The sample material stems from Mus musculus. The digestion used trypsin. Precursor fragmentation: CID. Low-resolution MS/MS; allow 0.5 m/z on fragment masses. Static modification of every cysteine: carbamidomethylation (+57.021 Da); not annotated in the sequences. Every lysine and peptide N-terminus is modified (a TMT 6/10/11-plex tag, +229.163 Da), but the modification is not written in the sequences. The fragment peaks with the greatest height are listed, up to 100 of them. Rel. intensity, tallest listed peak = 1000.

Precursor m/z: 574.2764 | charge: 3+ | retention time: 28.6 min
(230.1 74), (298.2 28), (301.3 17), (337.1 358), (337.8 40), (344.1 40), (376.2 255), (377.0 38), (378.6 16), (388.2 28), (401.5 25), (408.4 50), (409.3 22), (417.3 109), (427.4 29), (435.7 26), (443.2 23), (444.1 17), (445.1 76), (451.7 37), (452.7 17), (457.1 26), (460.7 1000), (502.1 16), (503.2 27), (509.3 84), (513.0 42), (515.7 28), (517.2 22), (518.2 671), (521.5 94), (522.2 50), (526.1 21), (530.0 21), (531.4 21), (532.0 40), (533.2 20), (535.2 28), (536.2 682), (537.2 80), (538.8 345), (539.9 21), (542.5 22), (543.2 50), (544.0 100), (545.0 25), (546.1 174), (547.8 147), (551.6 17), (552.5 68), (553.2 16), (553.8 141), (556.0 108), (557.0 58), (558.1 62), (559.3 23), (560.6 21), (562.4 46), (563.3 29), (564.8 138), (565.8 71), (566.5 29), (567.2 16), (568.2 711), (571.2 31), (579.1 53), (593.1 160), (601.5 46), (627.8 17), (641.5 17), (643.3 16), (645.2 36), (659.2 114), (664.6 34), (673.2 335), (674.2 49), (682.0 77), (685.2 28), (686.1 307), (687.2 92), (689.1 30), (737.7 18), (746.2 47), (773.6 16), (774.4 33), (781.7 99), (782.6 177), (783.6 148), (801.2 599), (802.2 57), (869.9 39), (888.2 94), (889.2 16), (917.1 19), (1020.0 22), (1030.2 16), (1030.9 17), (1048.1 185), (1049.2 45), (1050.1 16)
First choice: NLNDDSCHCK
How sure: confident, 99%
Elemental formula: C63[13C]8H115N19[15N]2O24S2 | Bond coverage: 9 of 9 | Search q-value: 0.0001 | Precursor neutral mass: 1719.807 Da
Fragment assignments: 460.7 y5++ | 568.2 prec-H2O+++ | 536.2 y2 | 518.2 y6++ | 801.2 b5 | 337.1 y3++ | 673.2 y3 | 686.1 b4 | 376.2 y1 | 1048.1 b7 | 593.1 b8++ | 417.3 y4++ | 888.2 b6 | 687.2 b4 isotope | 509.3 y6-H2O++ | 537.2 y2 isotope | 802.2 b5 isotope | 543.2 a3 | 674.2 y3 isotope | 1049.2 b7 isotope | 344.1 b1 | 377.0 y1 isotope | 571.2 b3 | 689.1 y9++ | 457.1 b2 | 889.2 b6 isotope